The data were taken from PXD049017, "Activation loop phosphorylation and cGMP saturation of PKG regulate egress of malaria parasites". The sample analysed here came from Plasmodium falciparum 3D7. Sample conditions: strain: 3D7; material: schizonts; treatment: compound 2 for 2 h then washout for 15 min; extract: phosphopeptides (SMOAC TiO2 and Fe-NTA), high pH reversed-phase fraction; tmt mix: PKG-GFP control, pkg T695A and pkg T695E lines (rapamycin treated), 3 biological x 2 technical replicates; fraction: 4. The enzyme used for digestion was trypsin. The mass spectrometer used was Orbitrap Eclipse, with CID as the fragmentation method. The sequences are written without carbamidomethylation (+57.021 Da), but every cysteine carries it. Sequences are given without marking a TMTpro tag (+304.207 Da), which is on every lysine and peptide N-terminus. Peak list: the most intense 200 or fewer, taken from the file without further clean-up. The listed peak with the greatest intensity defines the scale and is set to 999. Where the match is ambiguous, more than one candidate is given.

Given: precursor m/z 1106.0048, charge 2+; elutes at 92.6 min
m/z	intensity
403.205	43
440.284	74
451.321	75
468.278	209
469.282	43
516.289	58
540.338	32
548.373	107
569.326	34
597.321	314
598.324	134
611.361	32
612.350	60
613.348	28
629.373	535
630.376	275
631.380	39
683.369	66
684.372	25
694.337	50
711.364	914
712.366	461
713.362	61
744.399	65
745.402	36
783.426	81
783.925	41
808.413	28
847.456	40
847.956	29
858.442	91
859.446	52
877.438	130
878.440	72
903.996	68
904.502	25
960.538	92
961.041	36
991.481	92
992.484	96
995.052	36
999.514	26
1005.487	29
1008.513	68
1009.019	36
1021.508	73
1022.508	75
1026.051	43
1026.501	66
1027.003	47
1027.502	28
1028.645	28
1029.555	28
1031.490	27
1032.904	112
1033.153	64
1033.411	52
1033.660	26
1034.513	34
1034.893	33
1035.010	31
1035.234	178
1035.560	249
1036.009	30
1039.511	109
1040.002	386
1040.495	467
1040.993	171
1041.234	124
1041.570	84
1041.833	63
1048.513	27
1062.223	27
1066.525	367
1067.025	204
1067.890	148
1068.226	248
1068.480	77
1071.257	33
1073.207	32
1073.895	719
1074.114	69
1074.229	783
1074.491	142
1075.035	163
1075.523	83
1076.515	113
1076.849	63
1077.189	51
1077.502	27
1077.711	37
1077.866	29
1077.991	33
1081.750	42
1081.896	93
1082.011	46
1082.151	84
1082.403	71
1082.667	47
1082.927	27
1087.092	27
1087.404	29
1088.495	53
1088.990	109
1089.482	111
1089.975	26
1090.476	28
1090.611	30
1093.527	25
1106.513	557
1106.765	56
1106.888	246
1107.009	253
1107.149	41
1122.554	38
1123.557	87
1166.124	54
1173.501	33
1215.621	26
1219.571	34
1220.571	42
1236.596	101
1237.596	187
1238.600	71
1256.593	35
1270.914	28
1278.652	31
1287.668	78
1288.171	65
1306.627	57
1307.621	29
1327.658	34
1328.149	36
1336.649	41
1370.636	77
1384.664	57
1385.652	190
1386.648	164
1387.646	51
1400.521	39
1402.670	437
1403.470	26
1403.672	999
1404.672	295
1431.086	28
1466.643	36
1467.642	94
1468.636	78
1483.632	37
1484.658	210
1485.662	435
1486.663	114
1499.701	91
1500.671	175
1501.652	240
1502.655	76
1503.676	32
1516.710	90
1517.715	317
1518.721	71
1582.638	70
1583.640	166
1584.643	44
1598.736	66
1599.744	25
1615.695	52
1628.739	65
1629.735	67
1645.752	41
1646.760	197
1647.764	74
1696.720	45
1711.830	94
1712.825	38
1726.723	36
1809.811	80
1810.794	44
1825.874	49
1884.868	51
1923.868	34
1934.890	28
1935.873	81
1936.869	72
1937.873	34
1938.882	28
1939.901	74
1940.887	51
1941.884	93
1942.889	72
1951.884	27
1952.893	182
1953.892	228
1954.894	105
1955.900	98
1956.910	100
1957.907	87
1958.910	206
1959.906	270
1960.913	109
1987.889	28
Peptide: YENPS(+79.97)NTYNDLLNNR (very high, 99%)
Modifications: phosphorylation on S5
Calculated mass: 2209.9966 Da
Explained intensity: 24%
Bond coverage: 12 of 14
Protein's organism: Plasmodium falciparum
Ions assigned: 403.205 y3 | 440.284 a1 | 468.278 b1 | 469.282 b1+i | 516.289 y4 | 569.326 a2 | 597.321 b2 | 598.324 b2+i | 612.350 y5-17 | 629.373 y5 | 630.376 y5+i | 631.380 y5+2i | 683.369 a3 | 684.372 a3+i | 694.337 b3-17 | 711.364 b3 | 712.366 b3+i | 744.399 y6 | 745.402 y6+i | 808.413 b4 | 858.442 y7 | 859.446 y7+i | 877.438 b5-98 | 878.440 b5-98+i | 991.481 b6-98 | 992.484 b6-98+i | 1021.508 y8 | 1022.508 y8+i | 1122.554 y9 | 1219.571 y10-17 | 1220.571 y10-17+i | 1236.596 y10 | 1402.670 y12-98 | 1483.632 y12-17 | 1484.658 b10-98 | 1516.710 y13-98 | 1582.638 b10 | 1645.752 y14-98 | 1726.723 y14-17